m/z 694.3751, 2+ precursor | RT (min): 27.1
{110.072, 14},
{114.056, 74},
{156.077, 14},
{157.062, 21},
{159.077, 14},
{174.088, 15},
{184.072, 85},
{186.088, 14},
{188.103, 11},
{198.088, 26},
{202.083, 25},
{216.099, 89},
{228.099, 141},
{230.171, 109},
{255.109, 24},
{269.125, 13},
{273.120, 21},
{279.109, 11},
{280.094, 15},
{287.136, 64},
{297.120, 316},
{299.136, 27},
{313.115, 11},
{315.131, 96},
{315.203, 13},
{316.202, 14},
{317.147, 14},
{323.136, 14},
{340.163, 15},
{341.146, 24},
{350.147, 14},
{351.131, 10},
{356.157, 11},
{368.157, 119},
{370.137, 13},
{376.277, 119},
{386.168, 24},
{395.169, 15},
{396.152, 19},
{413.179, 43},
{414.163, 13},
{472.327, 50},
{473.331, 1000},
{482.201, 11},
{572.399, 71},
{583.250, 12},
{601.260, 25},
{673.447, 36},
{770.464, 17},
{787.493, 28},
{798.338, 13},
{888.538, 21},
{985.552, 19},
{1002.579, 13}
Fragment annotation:
b1 114.056
internal SA 159.077
internal NS-CO 174.088
internal NS-H2O 184.072
internal AN 186.088
internal NT-CO 188.103
internal NT-H2O 198.088
internal NS 202.083
internal NT 216.099
b2 228.099
whole tag 230.171
internal NSA-H2O 255.109
internal NSA 273.120
a3 287.136
b3-H2O 297.120
internal TNT-H2O 299.136
b3 315.131
internal TNT 317.147
b4-H2O 368.157
y1 376.277
b4 386.168
y2 473.331
b5-H2O 482.201
y3 572.399
b6-H2O 583.250
b6 601.260
y4 673.447
y5-NH3 770.464
y5 787.493
b8-H2O 798.338
y6 888.538
y7-NH3 985.552
y7 1002.579
Matches:
* (ac)-ANSANTNTVPK(tmt)	0.99
Modified residues: acetylation on the N-terminus and a TMT 6/10/11-plex tag on K11 | Chemical formula: C55[13C]4H99N16[15N]O21 | Precursor mass error: +3.6 ppm | Share of listed intensity explained: 88% | Backbone bonds with an ion: 10 of 10 | Protein match: Transcription initiation factor IIA subunit 1 (GTF2A1, P52655) | Protein positions: 2-12 | Species: Homo sapiens | Neutral mass: 1386.736 Da

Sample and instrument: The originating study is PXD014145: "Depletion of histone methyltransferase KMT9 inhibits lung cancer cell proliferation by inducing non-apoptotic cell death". This sample is of Homo sapiens origin. Sample details: strain: A549; material: cells; time: 3 days after transfection; medium: DMEM with 10% fetal calf serum; mixed conditions: siControl and siKMT9alpha knock-down, 4 replicates each. Digestion protease: trypsin. Spectra were recorded on Q Exactive using HCD fragmentation.